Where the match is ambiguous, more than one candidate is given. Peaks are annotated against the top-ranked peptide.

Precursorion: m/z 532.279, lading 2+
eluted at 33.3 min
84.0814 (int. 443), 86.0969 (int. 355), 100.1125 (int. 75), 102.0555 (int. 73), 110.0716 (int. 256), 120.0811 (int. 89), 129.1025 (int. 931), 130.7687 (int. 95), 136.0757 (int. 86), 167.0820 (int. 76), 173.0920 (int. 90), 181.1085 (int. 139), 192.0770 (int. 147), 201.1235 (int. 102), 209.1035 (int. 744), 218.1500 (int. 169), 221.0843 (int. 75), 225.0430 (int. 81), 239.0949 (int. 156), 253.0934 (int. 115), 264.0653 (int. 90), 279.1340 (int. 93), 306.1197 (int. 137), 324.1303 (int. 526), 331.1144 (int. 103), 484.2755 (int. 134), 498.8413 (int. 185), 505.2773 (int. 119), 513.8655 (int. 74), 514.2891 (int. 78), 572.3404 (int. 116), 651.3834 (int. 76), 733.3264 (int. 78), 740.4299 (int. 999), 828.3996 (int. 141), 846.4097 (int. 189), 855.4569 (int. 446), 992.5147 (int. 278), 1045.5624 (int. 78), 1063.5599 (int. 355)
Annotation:
y8	740.4299
b2	209.1035
b3	324.1303
y9	855.4569
imm. K-NH3	84.0814
imm. L/I	86.0969
parent	1063.5599
y10	992.5147
imm. H	110.0716
b9	846.4097
y2	218.1500
b9-H2O	828.3996
a2	181.1085
b3-H2O	306.1197
y6	572.3404
HD internal	253.0934
y2-NH3	201.1235
b8	733.3264
Top candidate: AHDPAGPSLKA
How sure: high, 99%
Not ruled out: none close
Modified residues: none; Elemental formula: C46H74N14O15; Monoisotopic mass: 1062.5458 Da; Matched intensity: 65%; Backbone bonds with an ion: 6 of 10; Protein match: Zinc finger protein 703 (ZNF703, Q9H7S9); Position in protein: 401-411; Taxon: Homo sapiens; Order not shown by the fragments: P4-A5, G6-S8, K10-A11

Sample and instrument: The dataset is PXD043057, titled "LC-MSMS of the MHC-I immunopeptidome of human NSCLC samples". Sample organism: Homo sapiens. The sample: material: lung tumor tissue; clinical group: non-small cell lung carcinoma; extract: MHC class I immunoprecipitation (W6/32), eluted peptides. No digest: the peptides were measured without adding a protease. Source instrument: orbitrap.